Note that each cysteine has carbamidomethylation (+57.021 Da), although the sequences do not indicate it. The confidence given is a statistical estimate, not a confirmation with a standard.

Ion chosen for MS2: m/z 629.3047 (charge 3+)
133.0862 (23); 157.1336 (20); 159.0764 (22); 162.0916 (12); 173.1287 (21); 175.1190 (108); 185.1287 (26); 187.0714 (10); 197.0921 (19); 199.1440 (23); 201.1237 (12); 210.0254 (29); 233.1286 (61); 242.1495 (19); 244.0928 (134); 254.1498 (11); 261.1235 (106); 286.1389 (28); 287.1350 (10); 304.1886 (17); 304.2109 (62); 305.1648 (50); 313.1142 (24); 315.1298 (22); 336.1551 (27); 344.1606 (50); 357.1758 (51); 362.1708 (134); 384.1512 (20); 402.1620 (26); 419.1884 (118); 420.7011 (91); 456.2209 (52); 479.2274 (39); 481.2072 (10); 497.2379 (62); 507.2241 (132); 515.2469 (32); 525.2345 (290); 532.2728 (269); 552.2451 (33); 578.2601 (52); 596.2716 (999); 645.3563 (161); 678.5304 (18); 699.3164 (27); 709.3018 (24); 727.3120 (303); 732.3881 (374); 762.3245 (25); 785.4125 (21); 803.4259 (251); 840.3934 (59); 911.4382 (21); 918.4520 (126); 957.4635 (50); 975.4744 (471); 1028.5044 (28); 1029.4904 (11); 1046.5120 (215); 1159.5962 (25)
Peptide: [Delta:H(2)C(2)]-YATYAMLAGDASILDER
Assignment confidence: 0.85
Modified residues: an acetaldehyde adduct on the N-terminus
Precursor error: -0.3 ppm
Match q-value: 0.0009
Taxon: Synechocystis sp.
Order taken from the database: Y1-A2, D15-E16
Labelled peaks: {"internal LA-CO": 157.1336, "internal AS": 159.0764, "a1": 162.0916, "internal SI-CO": 173.1287, "y1": 175.1190, "internal LA": 185.1287, "internal DA": 187.0714, "internal SI": 201.1237, "a2": 233.1286, "internal LAG": 242.1495, "internal AGD": 244.0928, "b2": 261.1235, "y2-NH3": 287.1350, "internal AGDA": 315.1298, "internal ATY": 336.1551, "b3-H2O": 344.1606, "internal LAGD": 357.1758, "b3": 362.1708, "y3-NH3": 402.1620, "y3": 419.1884, "a4": 497.2379, "b4-H2O": 507.2241, "y4-NH3": 515.2469, "b4": 525.2345, "y4": 532.2728, "b5-H2O": 578.2601, "b5": 596.2716, "y5": 645.3563, "a6": 699.3164, "b6-H2O": 709.3018, "b6": 727.3120, "y6": 732.3881, "y7-H2O": 785.4125, "y7": 803.4259, "b7": 840.3934, "b8": 911.4382, "y8": 918.4520, "y9-H2O": 957.4635, "y9": 975.4744, "y10-H2O": 1028.5044, "y10-NH3": 1029.4904, "y10": 1046.5120, "y11": 1159.5962}

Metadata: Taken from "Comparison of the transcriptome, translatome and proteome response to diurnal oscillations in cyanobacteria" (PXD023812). The sample analysed here came from Synechocystis sp. PCC 6803 substr. GT-I. Experimental condition: strain: PCC 6803 substrain GT-I; material: cells; medium: BG-11; setting: turbidostat photobioreactor, artificial day-night light regime, 7% CO2. Peptides were produced with trypsin as the protease. MS/MS on Q Exactive HF, fragmentation by HCD.